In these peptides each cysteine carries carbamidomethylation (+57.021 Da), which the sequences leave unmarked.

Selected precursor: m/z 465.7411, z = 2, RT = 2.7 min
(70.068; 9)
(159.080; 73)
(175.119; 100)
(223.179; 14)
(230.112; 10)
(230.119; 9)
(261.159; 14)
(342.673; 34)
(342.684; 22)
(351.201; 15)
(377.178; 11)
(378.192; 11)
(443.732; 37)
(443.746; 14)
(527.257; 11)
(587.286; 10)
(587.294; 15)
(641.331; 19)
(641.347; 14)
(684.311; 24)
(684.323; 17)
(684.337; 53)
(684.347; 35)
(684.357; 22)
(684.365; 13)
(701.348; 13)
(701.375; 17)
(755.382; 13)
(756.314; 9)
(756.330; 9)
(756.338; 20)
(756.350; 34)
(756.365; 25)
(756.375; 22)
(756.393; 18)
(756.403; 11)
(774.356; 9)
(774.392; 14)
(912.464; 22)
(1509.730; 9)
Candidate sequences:
1) TGAPARSDR 99%
Mass error: -0.3 ppm
Intensity explained: 36%
Protein: Enolase (eno, A0A423V6L4)
Protein's organism: Streptomyces globisporus
Neutral mass: 929.468 Da
Fragment matches:
| m/z | ion |
|---|---|
| 70.068 | imm(P) |
| 175.119 | y1 |
| 230.112 | b3 |
| 342.673 | y6-NH3^2+ |
| 377.178 | y3 |
| 378.192 | y7-NH3^2+ |
| 527.257 | internal PARSD |
| 587.286 | y5-NH3 |
| 641.331 | b7 |
| 684.347 | y6-NH3 |
| 701.375 | y6 |
| 755.382 | y7-NH3 |
| 756.365 | b8 |

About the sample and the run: Sample organism: Streptomyces globisporus. The sample: material: mycelium; setting: rhizosphere isolate of wild medicinal plants; medium: ISP-4 broth; time: 3 days growth; extract: intracellular proteins, tryptic digest. Enzyme used for proteolysis: trypsin. The peptides were measured on TripleTOF 5600.